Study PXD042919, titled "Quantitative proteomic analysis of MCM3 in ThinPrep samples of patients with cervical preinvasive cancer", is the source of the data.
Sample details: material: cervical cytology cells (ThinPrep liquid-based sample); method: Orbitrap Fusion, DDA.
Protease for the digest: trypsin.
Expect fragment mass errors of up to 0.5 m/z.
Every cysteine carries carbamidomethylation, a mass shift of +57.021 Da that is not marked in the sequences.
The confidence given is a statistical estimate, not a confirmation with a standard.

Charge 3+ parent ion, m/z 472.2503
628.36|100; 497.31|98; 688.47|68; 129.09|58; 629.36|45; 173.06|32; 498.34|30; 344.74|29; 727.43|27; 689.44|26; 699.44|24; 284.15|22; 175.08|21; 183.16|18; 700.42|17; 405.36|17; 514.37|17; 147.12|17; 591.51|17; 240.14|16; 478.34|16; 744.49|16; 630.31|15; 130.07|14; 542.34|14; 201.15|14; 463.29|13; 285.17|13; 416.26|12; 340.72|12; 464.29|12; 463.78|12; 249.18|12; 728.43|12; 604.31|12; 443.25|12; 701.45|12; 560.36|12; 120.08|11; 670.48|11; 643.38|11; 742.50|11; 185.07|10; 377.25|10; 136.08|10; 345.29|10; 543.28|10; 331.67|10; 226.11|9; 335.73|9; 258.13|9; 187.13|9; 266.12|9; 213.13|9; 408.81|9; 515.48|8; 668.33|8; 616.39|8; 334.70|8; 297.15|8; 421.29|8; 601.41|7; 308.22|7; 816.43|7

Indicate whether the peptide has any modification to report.
No.

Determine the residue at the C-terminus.
Lysine [K].

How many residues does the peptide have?
Peptide length = 12 residues.

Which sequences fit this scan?
- RQPDMVPLGHHK (confidence 99%)

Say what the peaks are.
a1+ or y1-H2O+ 129.09; y1+ 147.12; b4++ 249.18; y2+ 284.15; y6++ 344.74; y3+ 421.29; y4+ 478.34; b4+ 497.31; b4+ M+1 498.34; y5+ 591.51; b5+ 628.36; b5+ M+1 629.36; y6+ 688.47; y6+ M+1 689.44; b6+ 727.43; b6+ M+1 728.43